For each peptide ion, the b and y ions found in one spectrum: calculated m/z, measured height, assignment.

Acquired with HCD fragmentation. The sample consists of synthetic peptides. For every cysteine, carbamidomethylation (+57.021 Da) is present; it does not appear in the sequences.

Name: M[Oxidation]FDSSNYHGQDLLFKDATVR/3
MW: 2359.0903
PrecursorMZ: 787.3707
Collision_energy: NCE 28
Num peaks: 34
175.119 12 y1
295.111 30 b2
345.201 7 y6++
410.138 26 b3
418.735 12 y7++
446.272 28 y4
475.277 7 y8++
497.170 11 b4
531.819 28 y9++
561.299 40 y5
584.202 4 b5
589.332 4 y10++
649.741 16 b11++
681.872 26 y12++
689.394 26 y6
706.283 12 b12++
750.402 47 y13++
762.825 4 b13++
831.934 21 y14++
836.462 53 y7
861.308 4 b7
888.955 19 y15++
932.471 37 y16++
949.547 18 y8
957.920 7 b16++
975.987 74 y17++
998.367 7 b8
1033.500 100 y18++
1062.631 7 y9
1107.035 26 y19++
1177.658 2 y10
1298.474 9 b11
1305.716 2 y11
1362.738 14 y12

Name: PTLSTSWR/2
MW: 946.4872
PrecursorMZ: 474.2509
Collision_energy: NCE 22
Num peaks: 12
175.119 3 y1
199.108 47 b2
312.192 10 b3
361.198 2 y2
399.224 7 b4
425.725 2 y7++
448.230 8 y3
500.271 2 b5
549.278 17 y4
636.310 61 y5
749.394 100 y6
850.442 52 y7

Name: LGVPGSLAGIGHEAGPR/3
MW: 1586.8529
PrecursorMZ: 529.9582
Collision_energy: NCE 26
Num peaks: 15
171.113 5 b2
270.181 7 b3
400.230 2 y4
447.233 2 y9++
482.752 2 y10++
539.294 1 y11++
582.810 4 y12++
611.320 9 y13++
659.847 100 y14++
666.332 1 y6
709.381 2 y15++
723.353 5 y7
737.892 5 y16++
893.459 5 y9
964.496 3 y10

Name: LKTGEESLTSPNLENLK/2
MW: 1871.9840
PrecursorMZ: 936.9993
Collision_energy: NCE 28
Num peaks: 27
147.113 27 y1
242.186 67 b2
260.197 27 y2
343.234 27 b3
374.240 33 y3
503.282 20 y4
529.298 13 b5
616.366 7 y5
658.341 13 b6
745.373 20 b7
807.404 20 b15++
827.462 93 y7
858.457 33 b8
863.947 13 b16++
880.457 40 y16++
914.494 80 y8
959.504 27 b9
1015.542 100 y9
1046.536 27 b10
1128.626 33 y10
1215.658 60 y11
1344.701 40 y12
1370.716 13 b13
1499.759 7 b14
1530.765 33 y14
1613.802 20 b15
1631.812 60 y15

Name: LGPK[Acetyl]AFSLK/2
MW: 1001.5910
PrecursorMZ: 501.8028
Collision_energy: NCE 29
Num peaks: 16
147.113 7 y1
171.113 7 b2
260.197 2 y2
268.166 3 b3
347.229 4 y3
416.750 100 y7++
438.271 2 b4
445.261 50 y8++
494.297 5 y4
509.308 2 b5
565.334 12 y5
656.377 1 b6
735.440 7 y6
743.409 1 b7
832.493 19 y7
889.514 15 y8

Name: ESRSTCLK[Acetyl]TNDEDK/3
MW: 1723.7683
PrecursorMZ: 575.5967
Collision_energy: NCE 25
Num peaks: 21
147.113 2 y1
262.140 6 y2
361.150 13 b6++
373.183 2 b3
391.182 2 y3
417.692 4 b7++
446.206 15 y7++
502.745 23 b8++
506.209 5 y4
553.269 6 b9++
561.263 3 b5
582.764 3 y9++
620.252 19 y5
667.804 1 b11++
721.300 100 y6
754.854 2 y12++
789.839 1 b13++
798.370 2 y13++
834.377 15 b7
891.405 34 y7
1004.490 13 y8